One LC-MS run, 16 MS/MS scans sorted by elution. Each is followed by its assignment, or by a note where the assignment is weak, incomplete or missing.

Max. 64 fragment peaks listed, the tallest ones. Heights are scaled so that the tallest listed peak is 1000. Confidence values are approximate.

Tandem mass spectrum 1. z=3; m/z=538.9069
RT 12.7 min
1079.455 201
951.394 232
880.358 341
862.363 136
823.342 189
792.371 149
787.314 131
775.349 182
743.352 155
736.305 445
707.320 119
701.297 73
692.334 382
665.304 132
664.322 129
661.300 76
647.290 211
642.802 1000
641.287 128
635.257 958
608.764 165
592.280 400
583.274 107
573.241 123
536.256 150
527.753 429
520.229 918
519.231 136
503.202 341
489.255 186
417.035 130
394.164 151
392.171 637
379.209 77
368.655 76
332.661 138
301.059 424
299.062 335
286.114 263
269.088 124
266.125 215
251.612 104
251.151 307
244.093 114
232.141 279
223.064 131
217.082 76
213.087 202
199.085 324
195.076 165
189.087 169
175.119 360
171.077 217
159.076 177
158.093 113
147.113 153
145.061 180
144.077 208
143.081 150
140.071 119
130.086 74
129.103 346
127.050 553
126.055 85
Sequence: [Carbamidomethyl]-NNLHQAGSTDQC[Carbamidomethyl]GR
Probability correct: 0.65
Other contenders: another sequence or form (0.35)
Annotation: 175.119 (y1), 232.141 (y2), 392.171 (y3), 520.229 (y4), 635.257 (y5), 736.305 (y6), 368.655 (y6²⁺), 823.342 (y7), 880.358 (y8), 951.394 (y9), 1079.455 (y10), 608.764 (y11²⁺), 665.304 (y12²⁺), 286.114 (b2), 536.256 (b4), 664.322 (b5), 332.661 (b5²⁺), 792.371 (b7), 158.093 (y1-NH3), 503.202 (y4-NH3), 269.088 (b2-NH3), 519.231 (b4-NH3), 647.290 (b5-NH3), 775.349 (b7-NH3), 144.077 (a1), 127.050 (GS-H2O internal), 145.061 (GS internal), 171.077 (ST-H2O internal), 189.087 (ST internal), 217.082 (TD internal), 244.093 (DQ internal), 251.151 (LH internal), 266.125 (HQ internal), 379.209 (LHQ internal)

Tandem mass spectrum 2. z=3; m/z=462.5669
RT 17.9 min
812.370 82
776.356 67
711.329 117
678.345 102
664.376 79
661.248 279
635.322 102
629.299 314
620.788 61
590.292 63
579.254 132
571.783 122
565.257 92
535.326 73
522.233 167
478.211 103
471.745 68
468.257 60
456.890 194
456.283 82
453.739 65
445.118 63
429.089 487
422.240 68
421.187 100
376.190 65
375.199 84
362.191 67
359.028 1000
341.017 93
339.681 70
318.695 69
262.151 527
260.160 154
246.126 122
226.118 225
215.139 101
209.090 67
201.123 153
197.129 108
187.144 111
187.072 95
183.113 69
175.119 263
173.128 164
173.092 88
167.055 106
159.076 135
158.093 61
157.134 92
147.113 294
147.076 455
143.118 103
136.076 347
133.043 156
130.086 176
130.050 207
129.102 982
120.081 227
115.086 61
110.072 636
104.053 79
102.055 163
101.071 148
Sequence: KDAELH[Carbamidomethyl]ITGGC[Carbamidomethyl]K
Probability correct: 0.70
Other contenders: another sequence or form (0.30)
Annotation: 147.113 (y1), 421.187 (y4), 522.233 (y5), 635.322 (y6), 471.745 (y8²⁺), 571.783 (y10²⁺), 629.299 (y11²⁺), 376.190 (b6²⁺), 129.102 (y1-H2O), 130.086 (y1-NH3), 812.370 (y7-NH3), 620.788 (y11-NH3²⁺), 226.118 (b2-H2O), 456.890 (p-NH3³⁺), 102.055 (Imm-E), 110.072 (Imm-H), 133.043 (Imm-C(cam))

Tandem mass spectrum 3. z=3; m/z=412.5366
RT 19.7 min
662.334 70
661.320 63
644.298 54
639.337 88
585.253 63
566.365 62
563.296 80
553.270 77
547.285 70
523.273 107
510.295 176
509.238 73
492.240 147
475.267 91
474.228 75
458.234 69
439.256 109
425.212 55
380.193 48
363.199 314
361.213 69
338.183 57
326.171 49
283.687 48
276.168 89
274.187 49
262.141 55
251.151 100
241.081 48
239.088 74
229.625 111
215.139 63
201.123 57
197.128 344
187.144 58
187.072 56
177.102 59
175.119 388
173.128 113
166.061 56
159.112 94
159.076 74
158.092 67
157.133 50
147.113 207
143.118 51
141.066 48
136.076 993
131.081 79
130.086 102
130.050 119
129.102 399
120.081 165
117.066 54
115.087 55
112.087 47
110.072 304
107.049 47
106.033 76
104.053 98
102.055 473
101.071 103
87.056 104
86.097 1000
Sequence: IHEEYSNSVR isolated at M+2
Probability correct: 0.99
Other contenders: none in contention
Protein: Uncharacterized protein (GL50803_00115129, D3KH05) | Protein positions: 758-767 | Residues whose order the peaks leave open: I1-H2, Y5-S6
Annotation: 175.119 (y1), 274.187 (y2), 361.213 (y3), 475.267 (y4), 251.151 (b2), 380.193 (b3), 509.238 (b4), 158.092 (y1-NH3), 458.234 (y4-NH3), 229.625 (y4-NH3²⁺), 86.097 (Imm-L/I), 87.056 (Imm-N), 102.055 (Imm-E), 110.072 (Imm-H), 112.087 (Imm-R-NH3), 136.076 (Imm-Y)

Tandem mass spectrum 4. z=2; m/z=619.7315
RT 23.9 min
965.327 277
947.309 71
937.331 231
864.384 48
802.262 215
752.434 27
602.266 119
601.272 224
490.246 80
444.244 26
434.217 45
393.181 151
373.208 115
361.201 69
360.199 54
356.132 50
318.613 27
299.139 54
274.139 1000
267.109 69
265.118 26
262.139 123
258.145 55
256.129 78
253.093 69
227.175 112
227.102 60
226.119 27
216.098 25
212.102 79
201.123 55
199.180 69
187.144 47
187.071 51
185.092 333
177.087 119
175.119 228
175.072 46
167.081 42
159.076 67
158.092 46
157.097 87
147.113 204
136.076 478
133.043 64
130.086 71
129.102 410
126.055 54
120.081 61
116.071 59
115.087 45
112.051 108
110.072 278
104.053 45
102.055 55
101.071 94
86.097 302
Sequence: HEC[Carbamidomethyl]ASC[Carbamidomethyl]GYPSA
Probability correct: 0.70
Other contenders: another sequence or form (0.30)
Annotation: 177.087 (y2), 274.139 (y3), 267.109 (b2), 802.262 (b7), 965.327 (b8), 159.076 (y2-H2O), 256.129 (y3-H2O), 947.309 (b8-H2O), 937.331 (a8), 102.055 (Imm-E), 110.072 (Imm-H), 133.043 (Imm-C(cam)), 136.076 (Imm-Y)

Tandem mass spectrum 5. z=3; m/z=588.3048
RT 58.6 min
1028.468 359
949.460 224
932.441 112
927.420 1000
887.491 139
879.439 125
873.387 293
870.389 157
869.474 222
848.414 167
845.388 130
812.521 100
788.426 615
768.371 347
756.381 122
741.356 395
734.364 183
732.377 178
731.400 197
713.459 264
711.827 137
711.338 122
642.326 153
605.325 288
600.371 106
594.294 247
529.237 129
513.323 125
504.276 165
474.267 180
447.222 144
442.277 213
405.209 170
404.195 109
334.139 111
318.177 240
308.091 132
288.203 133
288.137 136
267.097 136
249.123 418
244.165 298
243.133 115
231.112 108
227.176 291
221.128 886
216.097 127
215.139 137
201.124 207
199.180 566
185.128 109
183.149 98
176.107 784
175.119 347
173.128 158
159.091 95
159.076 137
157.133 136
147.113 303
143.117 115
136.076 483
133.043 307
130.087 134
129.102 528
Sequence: ARGDELC[Carbamidomethyl]AVGGSIGIER isolated at M+3
Probability correct: 0.85
Other contenders: another sequence or form (0.15)
Protein: Histidyl-tRNA synthetase (GL50803_0022808, A8B6T4) | Protein positions: 773-789 | Residues whose order the peaks leave open: A1-E5, C7-A8, G11-I13, G14-E16
Annotation: 175.119 (y1), 474.267 (y4), 731.400 (y7), 788.426 (y8), 887.491 (y9), 529.237 (b5), 642.326 (b6), 873.387 (b8), 869.474 (y9-H2O), 845.388 (a8), 133.043 (Imm-C(cam))

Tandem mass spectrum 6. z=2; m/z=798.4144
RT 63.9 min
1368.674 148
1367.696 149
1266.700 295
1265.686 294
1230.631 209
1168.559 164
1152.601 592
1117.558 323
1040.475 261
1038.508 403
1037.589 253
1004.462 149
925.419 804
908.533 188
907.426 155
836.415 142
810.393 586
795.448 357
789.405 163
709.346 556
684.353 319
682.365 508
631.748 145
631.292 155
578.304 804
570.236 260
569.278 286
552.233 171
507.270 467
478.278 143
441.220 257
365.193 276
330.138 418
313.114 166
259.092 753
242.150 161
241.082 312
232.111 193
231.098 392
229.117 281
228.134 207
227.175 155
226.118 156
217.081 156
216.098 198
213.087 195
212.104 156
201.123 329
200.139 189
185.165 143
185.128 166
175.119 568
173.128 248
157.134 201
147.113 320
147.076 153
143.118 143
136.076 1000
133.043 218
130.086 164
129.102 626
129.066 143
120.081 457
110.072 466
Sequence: NSQIDELILQHER isolated at M+1
Probability correct: 0.99
Other contenders: none in contention
Protein: Dynein regulatory complex (GL50803_0016540, A8BXJ7) | Protein positions: 220-232 | Residues whose order the peaks leave open: N1-Q3, D5-E6, H11-E12
Annotation: 175.119 (y1), 441.220 (y3), 569.278 (y4), 682.365 (y5), 795.448 (y6), 908.533 (y7), 1152.601 (y9), 1265.686 (y10), 330.138 (b3), 313.114 (b3-NH3), 789.405 (p-NH3²⁺), 110.072 (Imm-H), 1266.700 (y10 isotope)

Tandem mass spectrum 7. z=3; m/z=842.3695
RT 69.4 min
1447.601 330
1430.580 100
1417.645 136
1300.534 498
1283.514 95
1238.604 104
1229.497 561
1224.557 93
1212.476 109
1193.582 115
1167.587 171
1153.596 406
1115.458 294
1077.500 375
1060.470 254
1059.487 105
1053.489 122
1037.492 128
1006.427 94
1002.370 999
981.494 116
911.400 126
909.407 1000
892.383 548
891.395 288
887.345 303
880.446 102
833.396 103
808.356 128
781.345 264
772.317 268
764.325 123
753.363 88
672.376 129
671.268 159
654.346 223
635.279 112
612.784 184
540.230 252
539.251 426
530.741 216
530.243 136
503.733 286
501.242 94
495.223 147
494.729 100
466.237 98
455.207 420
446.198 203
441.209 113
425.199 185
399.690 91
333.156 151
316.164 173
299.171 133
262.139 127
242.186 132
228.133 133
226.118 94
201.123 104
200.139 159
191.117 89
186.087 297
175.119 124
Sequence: QSLHGEEQPAFANIDDTMDYDK isolated at M+1
Probability correct: 0.99
Other contenders: none in contention
Protein: Alpha-17 giardin (GL50803_0015101, E2RU66) | Protein positions: 163-184 | Residues whose order the peaks leave open: Q1-H4, G5-E7, D21-K22
Annotation: 262.139 (y2), 425.199 (y3), 540.230 (y4), 671.268 (y5), 772.317 (y6), 887.345 (y7), 1002.370 (y8), 1115.458 (y9), 1229.497 (y10), 1300.534 (y11), 1447.601 (y12), 808.356 (y14²⁺), 466.237 (b4), 781.345 (b7), 909.407 (b8), 455.207 (b8²⁺), 503.733 (b9²⁺), 1077.500 (b10), 539.251 (b10²⁺), 1224.557 (b11), 612.784 (b11²⁺), 1212.476 (y10-NH3), 1283.514 (y11-NH3), 1430.580 (y12-NH3), 635.279 (b6-NH3), 764.325 (b7-NH3), 891.395 (b8-H2O), 892.383 (b8-NH3), 446.198 (b8-H2O²⁺), 494.729 (b9-H2O²⁺), 495.223 (b9-NH3²⁺), 1059.487 (b10-H2O), 1060.470 (b10-NH3), 530.243 (b10-H2O²⁺), 530.741 (b10-NH3²⁺), 753.363 (b14-NH3²⁺), 186.087 (AN internal), 200.139 (NI-CO internal), 201.123 (SL internal), 226.118 (QP internal), 228.133 (NI internal), 299.171 (ANI internal), 316.164 (PAF internal), 333.156 (FAN internal), 501.242 (PAFAN internal)

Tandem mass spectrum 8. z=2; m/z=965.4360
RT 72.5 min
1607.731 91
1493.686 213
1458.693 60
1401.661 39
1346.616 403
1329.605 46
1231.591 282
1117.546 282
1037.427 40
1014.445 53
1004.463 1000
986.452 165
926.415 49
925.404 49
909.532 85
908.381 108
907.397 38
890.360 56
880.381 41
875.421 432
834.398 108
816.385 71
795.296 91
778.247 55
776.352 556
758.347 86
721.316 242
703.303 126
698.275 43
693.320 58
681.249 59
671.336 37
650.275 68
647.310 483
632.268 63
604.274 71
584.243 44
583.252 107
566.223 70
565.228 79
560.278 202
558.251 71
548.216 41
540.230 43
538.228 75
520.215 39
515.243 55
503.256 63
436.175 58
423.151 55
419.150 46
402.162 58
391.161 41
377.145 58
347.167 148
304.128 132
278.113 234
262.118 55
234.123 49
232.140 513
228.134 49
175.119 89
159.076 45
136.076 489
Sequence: GTYNFDNIEVESGGVDGR isolated at M+1
Probability correct: 0.99
Other contenders: none in contention
Protein: Zinc-finger of a C2HC-type domain-containing protein (GL50803_008405, A8BS93) | Protein positions: 194-211 | Residues whose order the peaks leave open: G1-T2, G14-V15
Annotation: 175.119 (y1), 232.140 (y2), 347.167 (y3), 503.256 (y5), 560.278 (y6), 647.310 (y7), 776.352 (y8), 875.421 (y9), 1004.463 (y10), 1117.546 (y11), 1231.591 (y12), 1346.616 (y13), 1493.686 (y14), 1607.731 (y15), 159.076 (b2), 583.252 (b5), 698.275 (b6), 925.404 (b8), 758.347 (y8-H2O), 986.452 (y10-H2O), 304.128 (b3-H2O), 566.223 (b5-NH3), 681.249 (b6-NH3), 795.296 (b7-NH3), 907.397 (b8-H2O), 908.381 (b8-NH3), 1037.427 (b9-NH3), 228.134 (NI internal), 234.123 (NF-CO internal), 262.118 (NF internal), 278.113 (YN internal), 377.145 (NFD internal), 136.076 (Imm-Y), 926.415 (b8 isotope)

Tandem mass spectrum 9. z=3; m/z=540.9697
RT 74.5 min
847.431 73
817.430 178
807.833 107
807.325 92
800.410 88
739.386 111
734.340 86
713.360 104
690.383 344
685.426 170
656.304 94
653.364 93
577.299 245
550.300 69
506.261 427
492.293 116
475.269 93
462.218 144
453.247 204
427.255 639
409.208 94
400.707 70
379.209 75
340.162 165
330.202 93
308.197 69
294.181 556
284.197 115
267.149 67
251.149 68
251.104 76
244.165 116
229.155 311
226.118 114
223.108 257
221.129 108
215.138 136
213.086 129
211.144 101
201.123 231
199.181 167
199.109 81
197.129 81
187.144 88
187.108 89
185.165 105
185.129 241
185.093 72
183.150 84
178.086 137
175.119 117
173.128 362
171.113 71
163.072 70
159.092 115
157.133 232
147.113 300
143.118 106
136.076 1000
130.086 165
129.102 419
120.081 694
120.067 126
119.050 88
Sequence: QLHLPGNGIIAPDFK isolated at M+1
Probability correct: 0.99
Other contenders: none in contention
Protein: Leucine-rich repeat protein (GL50803_0011684, E2RU78) | Protein positions: 69-83 | Residues whose order the peaks leave open: Q1-H3, P5-G8
Annotation: 147.113 (y1), 294.181 (y2), 409.208 (y3), 506.261 (y4), 577.299 (y5), 690.383 (y6), 379.209 (b3), 492.293 (b4), 817.430 (b8), 129.102 (y1-H2O), 130.086 (y1-NH3), 475.269 (b4-NH3), 800.410 (b8-NH3), 400.707 (b8-NH3²⁺), 284.197 (GII internal), 120.081 (Imm-F)

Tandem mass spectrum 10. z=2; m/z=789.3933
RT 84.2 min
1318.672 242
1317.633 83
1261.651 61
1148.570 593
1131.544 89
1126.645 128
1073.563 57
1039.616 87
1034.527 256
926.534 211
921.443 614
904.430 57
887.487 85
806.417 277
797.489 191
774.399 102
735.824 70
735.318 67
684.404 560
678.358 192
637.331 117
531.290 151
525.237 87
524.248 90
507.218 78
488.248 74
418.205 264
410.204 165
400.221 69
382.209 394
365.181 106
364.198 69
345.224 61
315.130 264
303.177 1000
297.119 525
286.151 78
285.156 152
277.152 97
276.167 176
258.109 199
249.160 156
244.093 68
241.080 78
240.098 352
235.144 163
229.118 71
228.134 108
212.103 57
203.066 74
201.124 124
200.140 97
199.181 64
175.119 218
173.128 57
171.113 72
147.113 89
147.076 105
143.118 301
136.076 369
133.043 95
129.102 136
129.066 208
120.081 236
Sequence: EQGINIDQFIDQR isolated at M+2
Probability correct: 0.99
Other contenders: none in contention
Protein: Uncharacterized protein (GL50803_00113133, A8B6W4) | Protein positions: 177-189 | Residues whose order the peaks leave open: E1-Q2
Annotation: 175.119 (y1), 303.177 (y2), 418.205 (y3), 531.290 (y4), 678.358 (y5), 806.417 (y6), 921.443 (y7), 1034.527 (y8), 1148.570 (y9), 1261.651 (y10), 1318.672 (y11), 258.109 (b2), 315.130 (b3), 286.151 (y2-NH3), 1131.544 (y9-NH3), 240.098 (b2-H2O), 241.080 (b2-NH3), 297.119 (b3-H2O), 410.204 (b4-H2O), 524.248 (b5-H2O), 637.331 (b6-H2O), 143.118 (GI-CO internal), 171.113 (GI internal), 200.140 (IN-CO internal), 201.124 (ID-CO internal), 228.134 (IN internal), 229.118 (ID internal), 244.093 (DQ internal), 285.156 (GIN internal), 120.081 (Imm-F)

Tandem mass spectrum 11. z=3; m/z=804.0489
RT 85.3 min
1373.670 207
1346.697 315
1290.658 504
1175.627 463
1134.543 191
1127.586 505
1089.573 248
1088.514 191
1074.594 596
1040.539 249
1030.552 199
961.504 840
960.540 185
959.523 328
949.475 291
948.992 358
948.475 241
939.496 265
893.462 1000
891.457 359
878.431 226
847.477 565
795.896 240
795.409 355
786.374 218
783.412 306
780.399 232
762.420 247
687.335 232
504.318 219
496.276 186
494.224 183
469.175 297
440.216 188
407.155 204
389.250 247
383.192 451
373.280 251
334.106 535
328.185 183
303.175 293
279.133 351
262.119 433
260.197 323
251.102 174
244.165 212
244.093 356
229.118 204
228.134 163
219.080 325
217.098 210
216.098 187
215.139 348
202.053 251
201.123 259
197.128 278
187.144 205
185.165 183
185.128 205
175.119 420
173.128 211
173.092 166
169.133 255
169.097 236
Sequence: ALYEDVQSEPAANEEEMLLTR isolated at M+2
Probability correct: 0.90
Other contenders: none in contention
Protein: Uncharacterized protein (GL50803_0013988, A8B491) | Protein positions: 952-972 | Residues whose order the peaks leave open: A1-L2, Y3-E9, P10-A12, N13-E14, E16-L18, L19-T20
Annotation: 175.119 (y1), 389.250 (y3), 762.420 (y6), 891.457 (y7), 1134.543 (y9), 1373.670 (y12), 687.335 (y12²⁺), 185.128 (b2), 786.374 (y14-H2O²⁺)

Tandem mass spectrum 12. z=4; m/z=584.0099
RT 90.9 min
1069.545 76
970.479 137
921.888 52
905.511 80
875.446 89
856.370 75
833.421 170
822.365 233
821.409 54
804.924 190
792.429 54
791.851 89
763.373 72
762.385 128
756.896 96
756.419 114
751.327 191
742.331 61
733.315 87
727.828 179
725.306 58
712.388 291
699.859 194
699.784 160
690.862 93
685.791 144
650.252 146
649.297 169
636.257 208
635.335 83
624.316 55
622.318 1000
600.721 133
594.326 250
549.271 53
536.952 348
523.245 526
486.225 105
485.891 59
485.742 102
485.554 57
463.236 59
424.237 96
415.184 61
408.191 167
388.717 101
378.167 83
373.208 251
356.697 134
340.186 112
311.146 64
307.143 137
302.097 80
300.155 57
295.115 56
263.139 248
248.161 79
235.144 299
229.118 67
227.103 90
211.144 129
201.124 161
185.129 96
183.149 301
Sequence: YVDLSDDAPEGVVIAEVDC[Carbamidomethyl]TK plus a calcium ion in place of two protons (+37.947 Da), site not determined
Probability correct: 0.40
Other contenders: another sequence or form (0.60)
Annotation: 248.161 (y2), 408.191 (y3), 751.327 (y6), 822.365 (y7), 727.828 (y13²⁺), 921.888 (y17²⁺), 263.139 (b2), 378.167 (b3), 733.315 (y6-H2O), 235.144 (a2)

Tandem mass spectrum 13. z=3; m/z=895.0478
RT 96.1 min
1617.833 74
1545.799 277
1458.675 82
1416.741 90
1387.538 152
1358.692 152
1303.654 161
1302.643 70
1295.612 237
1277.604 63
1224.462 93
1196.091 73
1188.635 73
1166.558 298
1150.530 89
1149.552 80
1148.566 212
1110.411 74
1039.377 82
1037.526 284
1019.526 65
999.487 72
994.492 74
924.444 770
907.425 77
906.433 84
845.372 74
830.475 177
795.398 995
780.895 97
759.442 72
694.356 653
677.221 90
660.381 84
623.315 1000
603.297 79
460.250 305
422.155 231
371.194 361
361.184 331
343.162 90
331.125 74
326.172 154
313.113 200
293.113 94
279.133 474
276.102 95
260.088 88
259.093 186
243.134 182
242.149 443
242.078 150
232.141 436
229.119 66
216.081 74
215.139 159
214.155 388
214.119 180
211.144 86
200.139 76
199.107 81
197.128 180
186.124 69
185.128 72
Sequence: DGSAADC[Carbamidomethyl]SQFANYEELETAYVEGR isolated at M+1
Probability correct: 0.99
Other contenders: none in contention
Protein: tyrosine--tRNA ligase (GL50803_0016612, A8BND8) | Protein positions: 319-342 | Residues whose order the peaks leave open: D1-S3, A5-C7, S8-F10, G23-R24
Annotation: 232.141 (y2), 361.184 (y3), 460.250 (y4), 623.315 (y5), 694.356 (y6), 795.398 (y7), 924.444 (y8), 1037.526 (y9), 1166.558 (y10), 1295.612 (y11), 1458.675 (y12), 260.088 (b3), 331.125 (b4), 677.221 (b7), 1039.377 (b10), 1110.411 (b11), 1224.462 (b12), 1387.538 (b13), 906.433 (y8-H2O), 907.425 (y8-NH3), 1019.526 (y9-H2O), 1148.566 (y10-H2O), 1149.552 (y10-NH3), 1277.604 (y11-H2O), 242.078 (b3-H2O), 313.113 (b4-H2O), 215.139 (EL-CO internal), 229.119 (VE internal), 243.134 (EL internal), 259.093 (EE internal), 293.113 (YE internal), 422.155 (YEE internal)

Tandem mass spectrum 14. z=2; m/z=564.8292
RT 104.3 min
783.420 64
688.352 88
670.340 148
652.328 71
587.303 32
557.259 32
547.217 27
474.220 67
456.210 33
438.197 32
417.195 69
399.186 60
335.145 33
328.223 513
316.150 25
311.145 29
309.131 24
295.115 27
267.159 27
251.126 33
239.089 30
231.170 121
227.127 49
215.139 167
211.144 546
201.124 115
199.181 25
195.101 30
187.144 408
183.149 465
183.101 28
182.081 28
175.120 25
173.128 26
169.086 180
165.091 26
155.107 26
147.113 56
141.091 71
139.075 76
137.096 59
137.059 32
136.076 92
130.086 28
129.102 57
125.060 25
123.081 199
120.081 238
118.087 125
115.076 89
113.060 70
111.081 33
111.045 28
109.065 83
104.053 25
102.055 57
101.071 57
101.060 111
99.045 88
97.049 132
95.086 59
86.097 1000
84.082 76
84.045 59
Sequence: TISDLTGIPLV
Probability correct: 0.98
Other contenders: none in contention
Protein: Fructose-bisphosphate aldolase (fba, A8B2U2) | Protein positions: 198-208 | Residues whose order the peaks leave open: T1-I2, S3-D4, L5-G7
Annotation: 118.087 (y1), 231.170 (y2), 328.223 (y3), 215.139 (b2), 417.195 (b4), 688.352 (b7), 399.186 (b4-H2O), 670.340 (b7-H2O), 783.420 (b8-H2O), 187.144 (a2), 173.128 (IS-CO internal), 183.149 (IP-CO internal), 201.124 (IS internal), 211.144 (IP internal), 316.150 (ISD internal), 86.097 (Imm-L/I)

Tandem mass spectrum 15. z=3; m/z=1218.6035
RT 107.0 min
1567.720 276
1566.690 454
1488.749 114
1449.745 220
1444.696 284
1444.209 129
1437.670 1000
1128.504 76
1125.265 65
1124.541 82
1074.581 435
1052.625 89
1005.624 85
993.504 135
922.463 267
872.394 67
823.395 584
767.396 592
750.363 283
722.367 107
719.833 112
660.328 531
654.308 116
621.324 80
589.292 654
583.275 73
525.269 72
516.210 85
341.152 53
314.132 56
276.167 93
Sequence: APENLELPPLPTDTPTVSTLEPSEMAVYAPSETR isolated at M+1
Probability correct: 0.90
Other contenders: none in contention
Protein: Kinase, NEK (GL50803_0011390, A8BH18) | Protein positions: 359-392 | Residues whose order the peaks leave open: A1-L5, P8-L10, P11-T14, P15-L20, P22-E24, P30-E32, T33-R34
Annotation: 276.167 (y2), 589.292 (y5), 660.328 (y6), 823.395 (y7), 922.463 (y8), 993.504 (y9), 1124.541 (y10), 1437.670 (y13), 1566.690 (y14), 525.269 (b5), 654.308 (b6), 767.396 (b7), 1074.581 (b10), 1488.749 (b14), 750.363 (b7-NH3), 314.132 (PTD internal), 516.210 (PSEMA internal), 583.275 (PENLE internal), 621.324 (PPLPTD internal)

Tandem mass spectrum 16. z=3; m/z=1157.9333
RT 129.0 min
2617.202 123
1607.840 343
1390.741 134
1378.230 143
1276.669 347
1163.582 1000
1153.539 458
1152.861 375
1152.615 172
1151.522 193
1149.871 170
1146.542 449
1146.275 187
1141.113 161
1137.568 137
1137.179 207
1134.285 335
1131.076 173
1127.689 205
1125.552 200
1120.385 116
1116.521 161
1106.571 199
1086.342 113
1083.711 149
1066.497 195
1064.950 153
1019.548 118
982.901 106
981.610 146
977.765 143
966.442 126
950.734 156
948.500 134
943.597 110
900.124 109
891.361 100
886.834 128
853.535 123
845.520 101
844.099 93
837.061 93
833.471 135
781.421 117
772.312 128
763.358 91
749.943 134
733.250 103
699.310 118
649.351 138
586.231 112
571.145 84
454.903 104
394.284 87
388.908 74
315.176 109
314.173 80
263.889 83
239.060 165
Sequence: QMSQQILDLLATHVLGDSMLIGSADLASSNLTK isolated at M+1
Probability correct: 0.90
Other contenders: none in contention
Protein: Transketolase (GL50803_009704, A8BVD3) | Protein positions: 362-394 | Residues whose order the peaks leave open: Q1-I6, L7-D17, S18-L20, L26-A27, S28-K33
Annotation: 649.351 (y6), 833.471 (y8), 948.500 (y9), 1019.548 (y10), 1106.571 (y11), 1163.582 (y12), 1276.669 (y13), 1607.840 (y16), 1378.230 (y27²⁺), 586.231 (b5-NH3), 699.310 (b6-NH3), 1152.615 (b10-H2O)

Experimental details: Sample from Giardia lamblia ATCC 50803. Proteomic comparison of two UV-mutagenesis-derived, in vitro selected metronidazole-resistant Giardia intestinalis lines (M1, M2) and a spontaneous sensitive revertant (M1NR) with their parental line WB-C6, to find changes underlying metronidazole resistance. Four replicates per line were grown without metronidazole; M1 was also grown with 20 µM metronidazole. Trophozoites grown to 80% confluence in TYI-S-33, PBS-washed pellets lysed in octyl glucopyranoside/6 M urea, reduced, alkylated, on-filter trypsin digest; label-free 150 min C18 reversed-phase gradient on Q Exactive Plus Orbitrap. Recorded for this sample: material: trophozoite cells; medium: TYI-S-33; strain: WB-C6; genotype: parental, metronidazole sensitive. Protease for the digest: trypsin. Measured on Q Exactive Plus (HCD).